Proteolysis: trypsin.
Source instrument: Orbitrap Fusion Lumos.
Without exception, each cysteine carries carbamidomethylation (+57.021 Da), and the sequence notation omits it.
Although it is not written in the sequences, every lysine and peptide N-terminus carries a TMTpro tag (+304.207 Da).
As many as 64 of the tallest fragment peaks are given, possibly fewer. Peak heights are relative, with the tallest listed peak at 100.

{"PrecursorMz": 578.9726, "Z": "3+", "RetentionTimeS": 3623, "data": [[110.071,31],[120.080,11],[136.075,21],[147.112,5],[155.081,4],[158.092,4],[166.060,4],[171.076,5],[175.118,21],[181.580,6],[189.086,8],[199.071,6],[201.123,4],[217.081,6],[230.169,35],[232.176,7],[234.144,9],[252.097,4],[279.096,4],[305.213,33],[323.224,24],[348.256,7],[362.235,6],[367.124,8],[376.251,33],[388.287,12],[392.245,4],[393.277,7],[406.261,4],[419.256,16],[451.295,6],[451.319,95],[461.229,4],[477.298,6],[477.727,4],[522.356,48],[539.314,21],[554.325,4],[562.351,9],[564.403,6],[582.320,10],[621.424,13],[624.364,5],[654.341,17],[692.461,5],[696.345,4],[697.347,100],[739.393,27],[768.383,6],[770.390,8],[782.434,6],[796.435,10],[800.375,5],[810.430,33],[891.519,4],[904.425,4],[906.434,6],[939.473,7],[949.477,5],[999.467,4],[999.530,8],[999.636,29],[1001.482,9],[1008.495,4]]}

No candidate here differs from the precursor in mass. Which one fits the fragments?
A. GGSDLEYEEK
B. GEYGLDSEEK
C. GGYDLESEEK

C, sequence GGYDLESEEK.

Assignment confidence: almost certain
What each peak is: y1 = 451.32 | y4 = 796.44 | b1 = 362.24 | b2 = 419.26 | b3 = 582.32 | b4 = 697.35 | b5 = 810.43 | b6 = 939.47 | y2-H2O = 562.35 | b7-H2O = 1008.50 | a3 = 554.33 | a5 = 782.43 | immonium Y = 136.08 | whole tag = 305.21